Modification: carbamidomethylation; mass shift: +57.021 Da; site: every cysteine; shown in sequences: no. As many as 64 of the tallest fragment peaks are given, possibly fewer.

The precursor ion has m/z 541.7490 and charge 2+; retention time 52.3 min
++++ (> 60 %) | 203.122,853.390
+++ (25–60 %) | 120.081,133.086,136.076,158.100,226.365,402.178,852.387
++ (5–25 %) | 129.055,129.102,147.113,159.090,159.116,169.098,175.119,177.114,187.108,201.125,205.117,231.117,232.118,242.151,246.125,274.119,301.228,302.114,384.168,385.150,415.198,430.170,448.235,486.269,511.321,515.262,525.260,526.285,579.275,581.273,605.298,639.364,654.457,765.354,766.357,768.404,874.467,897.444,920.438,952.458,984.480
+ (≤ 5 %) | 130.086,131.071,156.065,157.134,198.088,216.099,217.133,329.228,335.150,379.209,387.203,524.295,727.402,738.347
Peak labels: 175.12 (y1+ +R), 335.15 (y2+ +C), 448.24 (y3+ +I), 579.28 (y4+ +M), 765.35 (y5+ +W), 852.39 (y6+ +S), 231.12 (b2+ +MV), 203.12 (a2+), 159.09 (imm W)
Sequence: MVSWMICR 99%
Molecular formula: C46H75N13O11S3
Theoretical neutral mass: 1081.4871 Da
Precursor error: -3.4 ppm
Intensity explained: 23%
Protein: Receptor expression-enhancing protein 4 (REEP4, Q9H6H4)
Taxon: Homo sapiens
Observed mass: 1081.483 Da

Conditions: The sample originates from Homo sapiens. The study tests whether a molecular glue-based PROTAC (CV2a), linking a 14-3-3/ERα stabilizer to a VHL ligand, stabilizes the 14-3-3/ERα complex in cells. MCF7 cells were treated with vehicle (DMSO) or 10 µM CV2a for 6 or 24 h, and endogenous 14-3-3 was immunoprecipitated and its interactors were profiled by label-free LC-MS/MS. The sample: strain: MCF7; material: cells; extract: pan-14-3-3 immunoprecipitation. Proteins were cut into peptides with trypsin. Acquired on Orbitrap Exploris 480 with HCD.